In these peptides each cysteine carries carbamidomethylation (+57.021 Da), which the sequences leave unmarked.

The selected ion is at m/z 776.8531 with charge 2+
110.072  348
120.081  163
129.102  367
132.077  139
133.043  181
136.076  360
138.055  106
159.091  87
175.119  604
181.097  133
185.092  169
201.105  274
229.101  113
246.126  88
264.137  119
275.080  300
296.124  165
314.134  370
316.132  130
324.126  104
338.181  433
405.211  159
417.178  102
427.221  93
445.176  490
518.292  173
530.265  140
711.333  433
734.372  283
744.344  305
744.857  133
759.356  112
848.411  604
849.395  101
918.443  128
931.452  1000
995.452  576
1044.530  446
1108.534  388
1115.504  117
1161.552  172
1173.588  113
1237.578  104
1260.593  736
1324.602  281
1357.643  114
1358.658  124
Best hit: MPSEIM(+15.99)NSELTER
How sure: near certain, 99%
Calculated mass: 1551.6909 Da
Precursor error: +0.5 ppm
Intensity explained: 57%
Bond coverage: 10 of 12
Fragment matches:
y1	175.119
a2	201.105
b2	229.101
internal PSE-H2O	296.124
internal PSE	314.134
b3	316.132
y3	405.211
a4	417.178
internal PSEI	427.221
b4	445.176
y4	518.292
y12²⁺	711.333
y6	734.372
prec-CH4SO²⁺	744.857
y7	848.411
y8-CH4SO	931.452
y8	995.452
y9-CH4SO	1044.530
y9	1108.534
y10	1237.578
y11	1324.602

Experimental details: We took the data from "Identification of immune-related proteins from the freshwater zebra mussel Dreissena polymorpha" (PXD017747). The sample originates from Dreissena polymorpha. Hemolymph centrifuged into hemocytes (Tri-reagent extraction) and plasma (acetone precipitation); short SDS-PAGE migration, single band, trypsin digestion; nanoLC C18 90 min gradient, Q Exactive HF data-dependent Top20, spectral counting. Protease for the digest: trypsin. Run on Q Exactive HF.